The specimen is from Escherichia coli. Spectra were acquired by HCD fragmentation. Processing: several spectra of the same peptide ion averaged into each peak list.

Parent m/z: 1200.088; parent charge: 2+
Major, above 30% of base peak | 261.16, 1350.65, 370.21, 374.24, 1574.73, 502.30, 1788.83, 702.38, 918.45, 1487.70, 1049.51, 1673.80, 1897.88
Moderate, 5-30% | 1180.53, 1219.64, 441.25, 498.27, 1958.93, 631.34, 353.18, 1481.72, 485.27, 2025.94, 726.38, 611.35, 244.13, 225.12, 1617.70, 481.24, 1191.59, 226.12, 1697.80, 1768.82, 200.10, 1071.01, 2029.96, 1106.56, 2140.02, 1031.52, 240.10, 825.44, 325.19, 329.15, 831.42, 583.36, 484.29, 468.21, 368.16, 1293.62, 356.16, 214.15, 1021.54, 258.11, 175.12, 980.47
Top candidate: LQQAGIDVSHGLMMSEAEQLNK (near certain)
Explained intensity: 84% | Cleavages seen: 16 of 21 | From protein: Riboflavin biosynthesis protein RibD (ribD, P25539) | Residues: 115-136 | Organism: Escherichia coli | Order not fixed by the main ion series: L1-Q3, H10-G11, N21-K22
Interpreted peaks:
* 261.16 = y2
* 370.21 = b3
* 374.24 = y3
* 1574.73 = y14
* 502.30 = y4
* 1788.83 = y16
* 702.38 = y6
* 918.45 = y8
* 1487.70 = y13
* 1673.80 = y15
* 1897.88 = b18
* 1180.53 = y10
* 1219.64 = b12
* 441.25 = b4
* 498.27 = b5
* 1958.93 = y18
* 631.34 = y5
* 353.18 = b3-NH3
* 1481.72 = b14
* 485.27 = y4-NH3
* 2025.94 = b19
* 726.38 = b7
* 611.35 = b6
* 244.13 = y2-NH3
* 225.12 = b2-NH3
* 481.24 = b5-NH3
* 1191.59 = prec-NH3^2+
* 1697.80 = b16
* 1768.82 = b17
* 200.10 = int QA
* 1071.01 = y20-NH3^2+
* 2029.96 = y19
* 1106.56 = b11
* 2140.02 = y20-H2O
* 1031.52 = b10-H2O
* 240.10 = int EQ-H2O
* 825.44 = b8
* 329.15 = int AEQ
* 831.42 = y7
* 583.36 = a6
* 484.29 = y4-H2O
* 1293.62 = y11
* 214.15 = a2
* 258.11 = int EQ